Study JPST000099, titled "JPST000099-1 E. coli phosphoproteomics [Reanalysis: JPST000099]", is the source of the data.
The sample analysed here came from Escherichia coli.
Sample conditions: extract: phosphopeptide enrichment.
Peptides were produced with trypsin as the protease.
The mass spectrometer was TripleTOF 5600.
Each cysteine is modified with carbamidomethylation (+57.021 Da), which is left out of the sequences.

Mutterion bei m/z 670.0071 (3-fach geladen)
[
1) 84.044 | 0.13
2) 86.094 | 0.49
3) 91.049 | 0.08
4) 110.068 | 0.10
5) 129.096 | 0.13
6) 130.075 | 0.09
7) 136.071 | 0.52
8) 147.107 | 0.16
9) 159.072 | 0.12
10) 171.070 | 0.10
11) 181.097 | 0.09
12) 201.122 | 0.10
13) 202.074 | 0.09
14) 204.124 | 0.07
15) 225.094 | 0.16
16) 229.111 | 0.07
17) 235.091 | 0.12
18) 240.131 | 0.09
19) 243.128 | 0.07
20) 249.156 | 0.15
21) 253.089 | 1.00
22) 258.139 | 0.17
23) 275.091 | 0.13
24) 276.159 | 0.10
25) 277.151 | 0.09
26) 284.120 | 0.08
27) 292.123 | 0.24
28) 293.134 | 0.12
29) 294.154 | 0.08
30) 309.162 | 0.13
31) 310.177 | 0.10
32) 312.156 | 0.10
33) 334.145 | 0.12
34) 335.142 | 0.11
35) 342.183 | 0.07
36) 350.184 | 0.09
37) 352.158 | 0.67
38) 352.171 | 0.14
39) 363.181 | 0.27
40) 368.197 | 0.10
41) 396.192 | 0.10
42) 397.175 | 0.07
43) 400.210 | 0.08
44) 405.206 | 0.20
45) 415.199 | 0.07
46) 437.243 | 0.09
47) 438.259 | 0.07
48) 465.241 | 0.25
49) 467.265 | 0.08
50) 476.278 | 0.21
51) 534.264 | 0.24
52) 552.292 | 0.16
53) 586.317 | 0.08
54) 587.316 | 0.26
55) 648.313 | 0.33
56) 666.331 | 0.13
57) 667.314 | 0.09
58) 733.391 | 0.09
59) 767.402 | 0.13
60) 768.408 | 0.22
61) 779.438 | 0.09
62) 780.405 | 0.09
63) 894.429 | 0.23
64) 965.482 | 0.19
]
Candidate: DHVLSNLDAYLYQLSEK [99%]
Explained intensity: 47% | Bond coverage: 10 of 16 | Protein: Uncharacterized electron transport protein YkgF (ykgF, P77536) | Protein positions: 60-76 | Species: Escherichia coli | Residues the ladder does not order: D1-H2, S5-N6, L7-D8, Y10-L11, Y12-Q13, E16-K17
Marked peaks: 276.159 y_2; 363.181 y_3; 476.278 y_4; 767.402 y_6; 253.089 b_2; 352.158 b_3; 465.241 b_4; 666.331 b_6; 894.429 b_8; 965.482 b_9; 586.317 y_5-H2O; 294.154 y_5-NH3++; 334.145 b_3-H2O; 534.264 b_5-H2O; 648.313 b_6-H2O; 225.094 a_2; 84.044 immonium E-H2O; 86.094 immonium L/I; 110.068 immonium H